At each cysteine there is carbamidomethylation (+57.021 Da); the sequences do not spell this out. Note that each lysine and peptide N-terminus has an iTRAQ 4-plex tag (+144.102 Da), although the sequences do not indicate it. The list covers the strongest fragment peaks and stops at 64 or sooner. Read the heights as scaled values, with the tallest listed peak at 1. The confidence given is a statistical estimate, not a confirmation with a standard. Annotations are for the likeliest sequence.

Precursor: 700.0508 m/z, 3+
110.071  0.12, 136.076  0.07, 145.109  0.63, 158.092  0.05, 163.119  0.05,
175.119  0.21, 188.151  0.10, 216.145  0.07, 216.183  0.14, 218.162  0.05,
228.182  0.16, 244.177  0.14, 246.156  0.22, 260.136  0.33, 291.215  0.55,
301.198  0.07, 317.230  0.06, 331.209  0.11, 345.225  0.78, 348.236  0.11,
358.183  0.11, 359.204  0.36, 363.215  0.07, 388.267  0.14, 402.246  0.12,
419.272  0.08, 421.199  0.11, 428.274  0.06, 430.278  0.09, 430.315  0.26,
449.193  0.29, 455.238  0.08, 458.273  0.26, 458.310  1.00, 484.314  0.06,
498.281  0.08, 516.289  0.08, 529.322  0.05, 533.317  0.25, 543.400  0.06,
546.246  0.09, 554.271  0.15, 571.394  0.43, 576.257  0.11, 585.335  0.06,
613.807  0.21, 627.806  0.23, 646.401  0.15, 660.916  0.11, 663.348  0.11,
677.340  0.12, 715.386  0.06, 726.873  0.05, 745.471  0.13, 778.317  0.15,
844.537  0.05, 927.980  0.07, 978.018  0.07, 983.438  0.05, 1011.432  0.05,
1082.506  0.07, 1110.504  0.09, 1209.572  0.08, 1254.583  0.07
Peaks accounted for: y1 (291.215) | y2 (419.272) | y3 (533.317) | y4 (646.401) | y5 (745.471) | y6 (844.537) | y9^2 (660.916) | y14^2 (927.980) | b1 (244.177) | b4 (576.257) | b6 (778.317) | b8^2 (554.271) | b9^2 (627.806) | b10^2 (677.340) | b11^2 (726.873) | y2-NH3 (402.246) | y3-NH3 (516.289) | a1 (216.183) | tag ion (145.109)
Best candidate: VCGDSDKGFVVINQK (confidence 0.99)
Modified residues: only the fixed ones
Chemical formula: C83[13C]9H152N23[15N]3O27S
Mass error: +2.5 ppm
Share of listed intensity explained: 32%
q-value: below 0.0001
Species: Mus musculus
Neutral mass: 2097.131 Da

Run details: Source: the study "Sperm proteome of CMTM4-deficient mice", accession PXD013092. Sample species: Mus musculus. Sample conditions: material: sperm; itraq mix: Cmtm4 knockout and wild type. Enzymatic digestion was performed using trypsin. The spectra were recorded on Q Exactive.